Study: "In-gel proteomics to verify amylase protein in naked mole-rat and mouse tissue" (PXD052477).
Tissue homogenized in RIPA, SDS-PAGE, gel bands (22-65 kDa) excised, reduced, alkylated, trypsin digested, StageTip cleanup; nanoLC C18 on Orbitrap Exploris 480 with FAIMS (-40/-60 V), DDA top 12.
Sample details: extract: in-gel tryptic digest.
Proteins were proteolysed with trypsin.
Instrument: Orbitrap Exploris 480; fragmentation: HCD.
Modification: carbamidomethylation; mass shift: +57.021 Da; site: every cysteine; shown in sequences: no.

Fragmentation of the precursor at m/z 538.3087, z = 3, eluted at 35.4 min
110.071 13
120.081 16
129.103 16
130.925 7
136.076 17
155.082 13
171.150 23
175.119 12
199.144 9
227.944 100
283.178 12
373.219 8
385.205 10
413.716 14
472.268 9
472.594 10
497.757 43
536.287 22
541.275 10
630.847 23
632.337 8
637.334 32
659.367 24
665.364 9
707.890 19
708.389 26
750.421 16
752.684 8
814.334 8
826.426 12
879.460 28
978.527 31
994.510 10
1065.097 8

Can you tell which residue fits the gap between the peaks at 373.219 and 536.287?
Observed difference: 163.068. Matching residue: tyrosine (Y). Residue mass: 163.063.

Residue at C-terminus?
Arginine, symbol R.

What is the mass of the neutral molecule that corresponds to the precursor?
That works out to 1611.904 Da: (m/z − 1.00728) × 3.

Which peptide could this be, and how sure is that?
VVPGPGKVEITYTPR
P(correct): 99%
Other contenders: n/a

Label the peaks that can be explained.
[(175.119, "y1"), (373.219, "y3"), (536.287, "y4"), (637.334, "y5"), (750.421, "y6"), (879.460, "y7"), (978.527, "y8"), (630.847, "y11^2"), (659.367, "y12^2"), (707.890, "y13^2"), (199.144, "b2"), (171.150, "a2"), (155.082, "PG internal"), (283.178, "PGK internal"), (136.076, "imm(Y)"), (708.389, "y13^2+i")]